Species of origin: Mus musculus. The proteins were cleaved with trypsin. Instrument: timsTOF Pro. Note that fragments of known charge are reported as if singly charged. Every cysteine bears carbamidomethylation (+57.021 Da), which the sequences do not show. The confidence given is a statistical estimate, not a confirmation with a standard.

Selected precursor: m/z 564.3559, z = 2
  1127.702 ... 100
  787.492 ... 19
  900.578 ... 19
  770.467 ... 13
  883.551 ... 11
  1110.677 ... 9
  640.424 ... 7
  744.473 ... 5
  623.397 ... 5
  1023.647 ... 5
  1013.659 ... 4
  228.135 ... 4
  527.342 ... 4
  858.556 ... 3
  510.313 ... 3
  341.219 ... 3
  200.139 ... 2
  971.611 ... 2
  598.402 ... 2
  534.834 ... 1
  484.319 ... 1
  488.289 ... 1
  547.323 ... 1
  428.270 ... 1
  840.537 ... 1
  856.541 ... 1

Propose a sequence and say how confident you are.
NIIFLVRPR
Confidence in the match: very strong, 99%

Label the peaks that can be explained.
200.139: a2, 228.135: b2, 341.219: b3, 428.270: y3, 488.289: b4, 510.313: y4-NH3, 527.342: y4, 623.397: y5-NH3, 640.424: y5, 770.467: y6-NH3, 787.492: y6, 856.541: b7, 883.551: y7-NH3, 900.578: y7, 1013.659: y8, 1127.702: precursor

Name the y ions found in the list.
y3, y4, y5, y6, y7 and y8.

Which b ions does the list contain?
b2, b3, b4 and b7.

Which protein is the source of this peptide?
Vacuolar protein sorting-associated protein 33A (Vps33a, Q9D2N9), residues 78 to 86.

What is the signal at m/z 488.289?
What appears at m/z 488.289 is b4, namely the first 4 residues (NIIF), charge 1+.